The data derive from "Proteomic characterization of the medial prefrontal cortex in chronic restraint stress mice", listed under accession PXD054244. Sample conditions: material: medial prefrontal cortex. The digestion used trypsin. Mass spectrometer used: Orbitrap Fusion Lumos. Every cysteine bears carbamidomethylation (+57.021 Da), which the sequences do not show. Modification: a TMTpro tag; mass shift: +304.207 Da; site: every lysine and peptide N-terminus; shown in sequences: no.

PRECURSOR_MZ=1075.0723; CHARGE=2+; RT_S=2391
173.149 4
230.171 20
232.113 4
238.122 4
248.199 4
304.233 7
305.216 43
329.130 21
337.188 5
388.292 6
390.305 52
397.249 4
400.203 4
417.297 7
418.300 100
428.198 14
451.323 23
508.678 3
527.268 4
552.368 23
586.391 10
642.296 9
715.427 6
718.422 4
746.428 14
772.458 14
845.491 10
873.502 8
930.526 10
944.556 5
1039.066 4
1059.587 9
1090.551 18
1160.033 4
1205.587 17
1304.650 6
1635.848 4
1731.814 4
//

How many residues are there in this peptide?
The peptide is 14 residues long.

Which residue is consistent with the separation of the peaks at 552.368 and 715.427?
A gap of 163.059 fits tyrosine (Y), residue mass 163.063.

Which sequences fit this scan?
LPACVVDCGTGYTK (99%)

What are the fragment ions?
[(451.323, "y1"), (552.368, "y2"), (715.427, "y3"), (772.458, "y4"), (873.502, "y5"), (930.526, "y6"), (1090.551, "y7"), (1205.587, "y8"), (1304.650, "y9"), (418.300, "b1"), (586.391, "b3"), (746.428, "b4"), (845.491, "b5"), (944.556, "b6"), (1059.587, "b7"), (390.305, "a1"), (718.422, "a4"), (329.130, "internal-PAC"), (428.198, "internal-PACV"), (527.268, "internal-PACVV"), (642.296, "internal-PACVVD"), (305.216, "cleaved tag")]

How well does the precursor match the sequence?
theoretical_mz=1075.0675; error=+4.5 ppm.

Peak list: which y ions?
y1, y2, y3, y4, y5, y6, y7, y8 and y9.

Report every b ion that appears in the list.
b1, b3, b4, b5, b6 and b7.

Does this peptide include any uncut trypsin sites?
None.